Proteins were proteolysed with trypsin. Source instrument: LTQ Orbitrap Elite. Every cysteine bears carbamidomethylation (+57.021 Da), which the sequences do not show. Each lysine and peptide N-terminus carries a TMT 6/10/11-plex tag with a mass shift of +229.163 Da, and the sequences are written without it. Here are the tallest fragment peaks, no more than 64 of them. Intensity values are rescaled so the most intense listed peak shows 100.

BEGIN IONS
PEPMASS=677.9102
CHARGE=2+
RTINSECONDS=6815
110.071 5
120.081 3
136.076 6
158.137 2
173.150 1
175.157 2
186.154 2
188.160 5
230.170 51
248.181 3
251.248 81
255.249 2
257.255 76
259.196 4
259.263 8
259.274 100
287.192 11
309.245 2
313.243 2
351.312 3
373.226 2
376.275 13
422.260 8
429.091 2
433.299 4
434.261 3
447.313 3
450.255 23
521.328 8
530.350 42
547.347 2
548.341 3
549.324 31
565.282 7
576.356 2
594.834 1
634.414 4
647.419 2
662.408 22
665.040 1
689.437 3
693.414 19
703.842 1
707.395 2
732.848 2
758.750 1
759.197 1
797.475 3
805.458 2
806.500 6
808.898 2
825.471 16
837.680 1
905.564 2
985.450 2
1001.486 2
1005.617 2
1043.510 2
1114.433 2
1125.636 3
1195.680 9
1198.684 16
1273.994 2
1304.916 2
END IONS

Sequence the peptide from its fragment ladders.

The precursor, m/z 677.9102 with charge state 2+, has neutral mass 1353.806 Da.

y series, read from the C-terminus, starting from water plus a proton (19.018):
y1 376.275: +357.257 = K(+229.16)
y2 433.299: +57.024 = G
y3 530.350: +97.051 = P
y4 693.414: +163.064 = Y
y5 806.500: +113.086 = L/I
y6 905.564: +99.064 = V
Interval from the last y ion to the full peptide (MH+): 449.25 = a gap, perhaps G + Y, after taking off the terminal +229.16

b ladder from the N-terminus, baseline proton = 1.007:
b1 287.192: +286.185 = G with the terminal +229.16
b2 450.255: +163.063 = Y
b3 549.324: +99.069 = V
b4 662.408: +113.084 = L/I
b5 825.471: +163.063 = Y
From the last b ion to the whole peptide (MH+, less water): 511.33 = a gap of unknown composition

Peptide: GYVIYPGK | calculated mass: 1353.806 Da. Caveat: nothing in these steps tells L from I.

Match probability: 0.99
Assigned peaks: immonium Y 136.076, intact tag 230.170, a1 259.196, b1 287.192, y1 376.275, a2 422.260, y2 433.299, b2 450.255, a3 521.328, y3 530.350, b3 549.324, a4 634.414, b4 662.408, y4 693.414, a5 797.475, y5 806.500, b5 825.471, y6 905.564